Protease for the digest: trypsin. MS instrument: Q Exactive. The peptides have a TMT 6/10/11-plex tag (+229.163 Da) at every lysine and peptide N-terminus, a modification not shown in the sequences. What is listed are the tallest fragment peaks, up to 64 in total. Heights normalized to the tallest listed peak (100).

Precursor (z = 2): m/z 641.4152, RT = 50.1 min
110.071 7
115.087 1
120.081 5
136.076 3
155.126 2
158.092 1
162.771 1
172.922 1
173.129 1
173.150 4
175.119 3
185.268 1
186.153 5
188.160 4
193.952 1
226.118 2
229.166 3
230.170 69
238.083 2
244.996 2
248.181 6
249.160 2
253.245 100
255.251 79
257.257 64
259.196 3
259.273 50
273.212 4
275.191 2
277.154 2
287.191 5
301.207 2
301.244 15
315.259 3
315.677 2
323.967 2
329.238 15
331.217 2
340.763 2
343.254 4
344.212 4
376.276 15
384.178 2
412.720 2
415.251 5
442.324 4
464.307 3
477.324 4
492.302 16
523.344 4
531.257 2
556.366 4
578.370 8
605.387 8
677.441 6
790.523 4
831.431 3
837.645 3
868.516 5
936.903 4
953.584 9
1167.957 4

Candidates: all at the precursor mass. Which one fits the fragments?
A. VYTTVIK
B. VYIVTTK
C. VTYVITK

Option B. Matching b and y ions: 5 for A, 9 for B and 4 for C.

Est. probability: 99%
Peak annotations: 136.076: immonium Y, 230.170: whole tag, 301.244: a1, 329.238: b1, 376.276: y1, 464.307: a2, 477.324: y2, 492.302: b2, 578.370: y3, 605.387: b3, 677.441: y4, 790.523: y5, 953.584: y6